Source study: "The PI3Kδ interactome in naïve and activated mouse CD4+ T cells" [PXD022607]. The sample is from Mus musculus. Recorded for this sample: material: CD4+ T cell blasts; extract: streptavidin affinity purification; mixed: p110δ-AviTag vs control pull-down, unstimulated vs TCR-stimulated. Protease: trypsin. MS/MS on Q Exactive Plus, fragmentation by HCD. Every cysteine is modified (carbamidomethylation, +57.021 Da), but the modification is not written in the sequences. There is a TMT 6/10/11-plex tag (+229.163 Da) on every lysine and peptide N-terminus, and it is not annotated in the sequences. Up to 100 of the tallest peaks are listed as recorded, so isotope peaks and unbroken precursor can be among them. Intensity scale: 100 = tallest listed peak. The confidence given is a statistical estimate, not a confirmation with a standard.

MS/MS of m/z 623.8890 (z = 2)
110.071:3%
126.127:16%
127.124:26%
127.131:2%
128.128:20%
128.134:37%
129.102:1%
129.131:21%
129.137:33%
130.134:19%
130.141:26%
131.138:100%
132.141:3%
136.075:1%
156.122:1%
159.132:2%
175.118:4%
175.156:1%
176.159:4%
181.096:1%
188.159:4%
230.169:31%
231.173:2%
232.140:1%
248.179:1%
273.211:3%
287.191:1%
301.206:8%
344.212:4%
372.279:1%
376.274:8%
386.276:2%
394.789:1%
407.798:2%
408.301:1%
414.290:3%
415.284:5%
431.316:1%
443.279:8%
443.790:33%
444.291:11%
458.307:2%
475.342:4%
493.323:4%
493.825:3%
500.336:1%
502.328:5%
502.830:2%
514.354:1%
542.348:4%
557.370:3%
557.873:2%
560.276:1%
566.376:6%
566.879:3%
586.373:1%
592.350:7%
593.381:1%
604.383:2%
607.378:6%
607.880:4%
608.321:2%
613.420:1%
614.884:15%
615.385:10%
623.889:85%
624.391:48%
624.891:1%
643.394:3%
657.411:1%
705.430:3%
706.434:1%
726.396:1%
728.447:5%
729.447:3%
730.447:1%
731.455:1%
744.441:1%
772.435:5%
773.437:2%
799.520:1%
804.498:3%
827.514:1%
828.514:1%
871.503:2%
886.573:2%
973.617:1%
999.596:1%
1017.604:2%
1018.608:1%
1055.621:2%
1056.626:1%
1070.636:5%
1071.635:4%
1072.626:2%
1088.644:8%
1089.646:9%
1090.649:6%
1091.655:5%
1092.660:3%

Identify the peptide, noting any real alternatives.
GGVVTEVK
Match confidence: confident, 99%

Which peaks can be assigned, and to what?
376.274 y1, 475.342 y2, 604.383 y3, 705.430 y4, 804.498 y5, 287.191 b1, 344.212 b2, 443.279 b3, 542.348 b4, 643.394 b5, 772.435 b6, 871.503 b7, 586.373 y3-H2O, 415.284 a3, 514.354 a4, 744.441 a6, 614.884 precursor-H2O++, 623.889 precursor++, 230.169 intact tag, 126.127 reporter, 127.124 reporter, 127.131 reporter, 128.128 reporter, 128.134 reporter, 129.131 reporter, 129.137 reporter, 130.134 reporter, 130.141 reporter, 131.138 reporter, 132.141 reporter isotope, 231.173 intact tag isotope, 615.385 precursor-H2O++ isotope, 624.391 precursor++ isotope, 624.891 precursor++ 2nd isotope, 706.434 y4 isotope, 773.437 b6 isotope